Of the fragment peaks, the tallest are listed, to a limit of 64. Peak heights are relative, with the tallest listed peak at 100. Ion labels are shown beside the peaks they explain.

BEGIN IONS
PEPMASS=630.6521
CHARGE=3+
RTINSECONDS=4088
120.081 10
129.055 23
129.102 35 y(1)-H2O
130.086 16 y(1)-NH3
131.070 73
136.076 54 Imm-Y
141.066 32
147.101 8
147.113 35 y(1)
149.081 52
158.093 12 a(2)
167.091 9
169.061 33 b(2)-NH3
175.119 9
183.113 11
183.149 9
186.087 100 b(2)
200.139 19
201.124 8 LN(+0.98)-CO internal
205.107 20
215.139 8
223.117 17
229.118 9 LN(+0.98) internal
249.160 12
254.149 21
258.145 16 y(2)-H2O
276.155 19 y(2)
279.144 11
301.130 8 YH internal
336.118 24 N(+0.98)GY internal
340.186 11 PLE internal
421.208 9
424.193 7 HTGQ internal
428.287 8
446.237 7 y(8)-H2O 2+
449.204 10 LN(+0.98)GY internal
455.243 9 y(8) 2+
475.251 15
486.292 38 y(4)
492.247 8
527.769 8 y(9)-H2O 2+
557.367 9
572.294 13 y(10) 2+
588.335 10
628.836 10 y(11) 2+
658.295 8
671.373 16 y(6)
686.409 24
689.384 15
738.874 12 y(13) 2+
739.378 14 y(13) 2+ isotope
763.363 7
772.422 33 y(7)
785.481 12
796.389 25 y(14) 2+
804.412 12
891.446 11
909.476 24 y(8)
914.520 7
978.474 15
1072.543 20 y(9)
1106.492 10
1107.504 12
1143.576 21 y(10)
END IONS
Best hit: ANLN(+0.98)GYLAYHTGQPLEK, 0.98
Mods: deamidation on N4; Chemical formula: C85H128N22O27; Mass error: +1.3 ppm; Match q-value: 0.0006; Protein: ATP-dependent Clp protease proteolytic subunit (AXG93_1603s1010, A0A176VUW5); Order not fixed by the main ion series: A1-N2, G5-Y6, G12-Q13, P14-L15

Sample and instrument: Organism of origin: Marchantia polymorpha. The protease here was trypsin. Instrument and fragmentation method: Orbitrap Exploris 480, HCD.